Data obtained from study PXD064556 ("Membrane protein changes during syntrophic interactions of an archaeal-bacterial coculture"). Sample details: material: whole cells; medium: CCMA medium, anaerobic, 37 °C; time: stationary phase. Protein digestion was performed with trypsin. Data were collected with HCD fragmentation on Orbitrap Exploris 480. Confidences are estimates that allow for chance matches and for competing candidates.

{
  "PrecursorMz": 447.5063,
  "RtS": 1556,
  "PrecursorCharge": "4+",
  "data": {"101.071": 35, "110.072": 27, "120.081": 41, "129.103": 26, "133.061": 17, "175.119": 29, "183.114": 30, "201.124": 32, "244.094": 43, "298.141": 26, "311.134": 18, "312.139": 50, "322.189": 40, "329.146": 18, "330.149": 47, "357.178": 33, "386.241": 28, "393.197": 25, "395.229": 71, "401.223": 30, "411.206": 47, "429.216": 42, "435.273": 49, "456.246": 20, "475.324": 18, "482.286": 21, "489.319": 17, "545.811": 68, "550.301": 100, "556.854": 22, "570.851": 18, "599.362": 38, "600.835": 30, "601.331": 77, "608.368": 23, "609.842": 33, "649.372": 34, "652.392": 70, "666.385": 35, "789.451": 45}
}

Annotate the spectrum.
mz,ion
175.119,y1 +R
482.286,y4 +HVA
652.392,y6 +GL
789.451,y7 +H
395.229,y7^2
545.811,y10^2 +STI
609.842,y11^2 +Q
666.385,y12^2 +I
357.178,b3 +LDQ
456.246,b4 +V
600.835,y11-H2O^2
601.331,y11-NH3^2
201.124,a2
244.094,internal DQ
101.071,imm. Q
110.072,imm. H

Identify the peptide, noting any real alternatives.
LDQVIQSTIHGLHVAR, probability 0.99

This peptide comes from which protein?
histidine kinase (DVU_3221, Q725H5, Nitratidesulfovibrio vulgaris), residues 81 to 96.

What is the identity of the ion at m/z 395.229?
m/z 395.229: y7^2, the last 7 residues (HGLHVAR), charge 2+.

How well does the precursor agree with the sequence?
Compared with the calculated m/z (447.5035), the error amounts to +6.2 ppm.

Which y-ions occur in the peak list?
y1, y4, y6, y7, y10, y11 and y12.